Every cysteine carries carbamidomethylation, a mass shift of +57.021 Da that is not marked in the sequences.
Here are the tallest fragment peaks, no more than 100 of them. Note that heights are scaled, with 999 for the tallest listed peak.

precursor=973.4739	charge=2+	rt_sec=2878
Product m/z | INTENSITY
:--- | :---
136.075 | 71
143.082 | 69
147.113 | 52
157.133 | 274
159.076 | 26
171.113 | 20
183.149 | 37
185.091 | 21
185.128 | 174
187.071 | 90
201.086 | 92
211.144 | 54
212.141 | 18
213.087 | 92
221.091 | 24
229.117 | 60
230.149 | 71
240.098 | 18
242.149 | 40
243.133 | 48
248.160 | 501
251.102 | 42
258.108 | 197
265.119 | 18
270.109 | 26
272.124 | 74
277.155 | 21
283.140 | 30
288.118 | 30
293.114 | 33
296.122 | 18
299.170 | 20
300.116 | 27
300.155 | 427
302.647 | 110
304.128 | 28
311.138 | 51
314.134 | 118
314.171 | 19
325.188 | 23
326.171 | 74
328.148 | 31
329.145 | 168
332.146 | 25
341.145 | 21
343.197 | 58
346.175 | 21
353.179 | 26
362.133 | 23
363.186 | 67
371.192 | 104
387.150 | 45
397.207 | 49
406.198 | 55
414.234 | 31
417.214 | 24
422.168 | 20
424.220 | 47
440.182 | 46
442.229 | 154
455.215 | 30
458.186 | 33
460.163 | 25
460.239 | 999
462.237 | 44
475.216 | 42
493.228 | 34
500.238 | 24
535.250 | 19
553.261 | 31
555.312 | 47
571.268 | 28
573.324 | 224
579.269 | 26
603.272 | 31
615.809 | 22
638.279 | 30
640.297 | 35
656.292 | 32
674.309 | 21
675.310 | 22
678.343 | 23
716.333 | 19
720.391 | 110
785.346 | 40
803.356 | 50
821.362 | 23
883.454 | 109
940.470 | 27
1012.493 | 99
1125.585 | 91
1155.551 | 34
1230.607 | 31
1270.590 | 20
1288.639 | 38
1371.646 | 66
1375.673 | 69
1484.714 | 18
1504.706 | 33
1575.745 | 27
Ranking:
1. ALDAAESYLEYFLPDTK - 99%
PTMs: none | Molecular formula: C90H132N18O30 | Theoretical neutral mass: 1944.9357 Da | Error: -1.2 ppm | Cleavages seen: 15 of 16 | Neutral mass: 1944.933 Da
Matched peaks: 147.11 (y1), 248.16 (y2), 363.19 (y3), 460.24 (y4), 573.32 (y5), 720.39 (y6), 883.45 (y7), 1012.49 (y8), 1125.59 (y9), 1288.64 (y10), 1375.67 (y11), 1504.71 (y12), 1575.75 (y13), 185.13 (b2), 300.16 (b3), 371.19 (b4), 442.23 (b5), 571.27 (b6), 821.36 (b8), 230.15 (y2-H2O), 555.31 (y5-H2O), 353.18 (b4-H2O), 424.22 (b5-H2O), 553.26 (b6-H2O), 640.30 (b7-H2O), 803.36 (b8-H2O), 157.13 (a2), 343.20 (a4), 414.23 (a5), 143.08 (internal AA), 159.08 (internal DA-CO), 183.15 (internal LP-CO), 185.09 (internal PD-CO), 187.07 (internal DA), 201.09 (internal AE), 211.14 (internal LP), 213.09 (internal PD), 229.12 (internal LD), 243.13 (internal LE), 251.10 (internal SY), 258.11 (internal DAA), 265.12 (internal EY-CO), 270.11 (internal AES-H2O), 272.12 (internal AAE), 277.16 (internal YL), 288.12 (internal AES), 293.11 (internal EY), 296.12 (internal PDT-H2O), 311.14 (internal YF), 314.13 (internal PDT), 326.17 (internal LPD), 387.15 (internal DAAE), 406.20 (internal YLE), 422.17 (internal EYF-H2O), 440.18 (internal EYF), 493.23 (internal ESYL), 136.08 (Imm-Y)

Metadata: The sample originates from Echinococcus multilocularis. Protease used: trypsin. MS2 fragmentation method: HCD.